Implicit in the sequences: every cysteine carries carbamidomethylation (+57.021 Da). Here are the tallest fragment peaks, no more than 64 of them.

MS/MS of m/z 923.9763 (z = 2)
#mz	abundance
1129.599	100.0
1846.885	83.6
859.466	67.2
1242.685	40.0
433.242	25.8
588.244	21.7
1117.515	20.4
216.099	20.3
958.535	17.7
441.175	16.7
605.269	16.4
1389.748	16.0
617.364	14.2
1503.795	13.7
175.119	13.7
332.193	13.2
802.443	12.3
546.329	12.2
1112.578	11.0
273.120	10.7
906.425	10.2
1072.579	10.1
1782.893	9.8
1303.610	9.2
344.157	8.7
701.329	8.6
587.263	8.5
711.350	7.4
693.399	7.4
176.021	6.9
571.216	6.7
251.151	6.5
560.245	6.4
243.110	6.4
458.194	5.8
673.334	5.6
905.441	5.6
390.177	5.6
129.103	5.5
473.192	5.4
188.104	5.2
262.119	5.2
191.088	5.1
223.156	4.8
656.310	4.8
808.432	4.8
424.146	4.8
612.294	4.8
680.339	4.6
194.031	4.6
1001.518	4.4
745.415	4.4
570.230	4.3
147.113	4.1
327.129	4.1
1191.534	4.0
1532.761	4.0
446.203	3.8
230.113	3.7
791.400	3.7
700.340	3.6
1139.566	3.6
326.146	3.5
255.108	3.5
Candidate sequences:
1. NTGANFIGNVGGQALTGQK, probability 0.99
Modifications: none
Elemental formula: C78H127N25O27
Theoretical neutral mass: 1845.9333 Da
Mass error: +2.6 ppm
Share of listed intensity explained: 65%
Cleavages seen: 16 of 18
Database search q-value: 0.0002
Protein's organism: Streptomyces rimosus
Order not fixed by the main ion series: N1-T2, G17-Q18
Fragment assignments: 129.103 -> y1-H2O; 147.113 -> y1; 188.104 -> a2; 216.099 -> b2; 230.113 -> int. TGA; 243.110 -> int. GAN; 255.108 -> b3-H2O; 262.119 -> int. NF; 273.120 -> b3; 326.146 -> b4-H2O; 327.129 -> b4-NH3; 332.193 -> y3; 344.157 -> b4; 390.177 -> int. GANF; 433.242 -> y4; 441.175 -> b5-NH3; 546.329 -> y5; 587.263 -> b6-H2O; 588.244 -> b6-NH3; 605.269 -> b6; 617.364 -> y6; 700.340 -> b7-H2O; 701.329 -> b7-NH3; 745.415 -> y7; 802.443 -> y8; 859.466 -> y9; 958.535 -> y10; 1072.579 -> y11; 1112.578 -> y12-NH3; 1129.599 -> y12; 1242.685 -> y13; 1389.748 -> y14; 1503.795 -> y15

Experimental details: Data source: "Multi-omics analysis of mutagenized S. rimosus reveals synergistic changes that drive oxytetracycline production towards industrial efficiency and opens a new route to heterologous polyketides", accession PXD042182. Sample: Streptomyces rimosus subsp. rimosus. Recorded for this sample: material: cells. Proteins were subjected to digestion with trypsin. The instrument in this experiment was Q Exactive HF. Fragment m/z values are singly charged equivalents where a charge could be assigned, and as recorded otherwise.